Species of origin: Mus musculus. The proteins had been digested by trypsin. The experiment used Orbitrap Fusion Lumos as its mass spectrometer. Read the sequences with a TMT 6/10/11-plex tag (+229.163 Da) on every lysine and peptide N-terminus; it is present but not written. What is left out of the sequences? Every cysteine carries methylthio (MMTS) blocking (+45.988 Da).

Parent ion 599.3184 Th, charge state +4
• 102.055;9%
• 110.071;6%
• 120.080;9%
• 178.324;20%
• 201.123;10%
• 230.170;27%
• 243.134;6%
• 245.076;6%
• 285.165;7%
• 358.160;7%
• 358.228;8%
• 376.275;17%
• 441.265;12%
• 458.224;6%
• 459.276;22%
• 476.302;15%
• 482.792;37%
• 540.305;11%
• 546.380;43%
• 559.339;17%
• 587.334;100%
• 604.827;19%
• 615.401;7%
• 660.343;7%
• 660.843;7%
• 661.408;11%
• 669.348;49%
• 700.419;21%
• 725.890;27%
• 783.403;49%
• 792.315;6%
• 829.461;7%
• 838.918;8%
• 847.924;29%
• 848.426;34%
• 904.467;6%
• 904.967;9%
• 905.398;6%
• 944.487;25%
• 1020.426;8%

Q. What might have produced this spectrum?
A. AGTQIEN[Deamidated]IEEDFRDGLK (confidence 99%)

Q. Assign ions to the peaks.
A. [(376.275, "y1"), (546.380, "y3"), (661.408, "y4"), (482.792, "y6²⁺"), (540.305, "y7²⁺"), (604.827, "y8²⁺"), (669.348, "y9²⁺"), (725.890, "y10²⁺"), (783.403, "y11²⁺"), (847.924, "y12²⁺"), (904.467, "y13²⁺"), (358.228, "b2"), (459.276, "b3"), (587.334, "b4"), (700.419, "b5"), (829.461, "b6"), (944.487, "b7"), (660.343, "y9-H2O²⁺"), (838.918, "y12-H2O²⁺"), (441.265, "b3-H2O"), (559.339, "a4"), (243.134, "internal IE"), (245.076, "internal EN[Deamidated]"), (358.160, "internal IEN[Deamidated]"), (102.055, "E immonium"), (120.080, "F immonium"), (230.170, "cleaved tag"), (660.843, "y9-H2O²⁺+i"), (848.426, "y12²⁺+i"), (904.967, "y13²⁺+i")]

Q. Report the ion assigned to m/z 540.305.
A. m/z 540.305 = y7²⁺; the last 7 residues (DFRDGLK), charge 2+.